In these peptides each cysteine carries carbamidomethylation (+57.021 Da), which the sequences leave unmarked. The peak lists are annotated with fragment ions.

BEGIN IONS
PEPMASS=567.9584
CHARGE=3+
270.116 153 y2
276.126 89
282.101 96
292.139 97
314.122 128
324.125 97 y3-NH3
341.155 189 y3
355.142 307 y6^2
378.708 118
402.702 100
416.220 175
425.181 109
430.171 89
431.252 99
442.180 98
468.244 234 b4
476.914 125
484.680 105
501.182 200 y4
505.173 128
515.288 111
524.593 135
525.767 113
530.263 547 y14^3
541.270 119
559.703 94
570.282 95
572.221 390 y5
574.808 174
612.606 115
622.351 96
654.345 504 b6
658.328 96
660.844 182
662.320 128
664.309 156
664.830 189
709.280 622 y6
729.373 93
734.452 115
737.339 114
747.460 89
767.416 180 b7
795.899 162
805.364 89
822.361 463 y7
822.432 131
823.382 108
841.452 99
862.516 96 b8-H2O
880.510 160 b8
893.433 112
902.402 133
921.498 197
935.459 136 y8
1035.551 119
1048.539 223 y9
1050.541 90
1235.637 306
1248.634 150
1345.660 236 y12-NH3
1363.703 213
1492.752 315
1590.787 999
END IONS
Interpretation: IPEQSVLLLHACAHN
P(correct): 99%
PTMs: only the fixed ones | Elemental formula: C74H120N22O22S | Theoretical neutral mass: 1700.8668 Da | Precursor error: -7.9 ppm | Bond coverage: 10 of 14 | Protein's organism: Mus musculus | Measured neutral mass: 1700.853 Da | Cleavage: one end was not made by the enzyme

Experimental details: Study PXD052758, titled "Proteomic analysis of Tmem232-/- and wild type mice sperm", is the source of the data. Species sampled: Mus musculus. The sample: material: sperm from caudal epididymis; time: 8 weeks old; multiplexed genotypes: Tmem232 knockout and wild type. The digest was prepared with trypsin. Spectra from timsTOF Pro. The software merged each recognised isotope cluster into one peak at charge 1.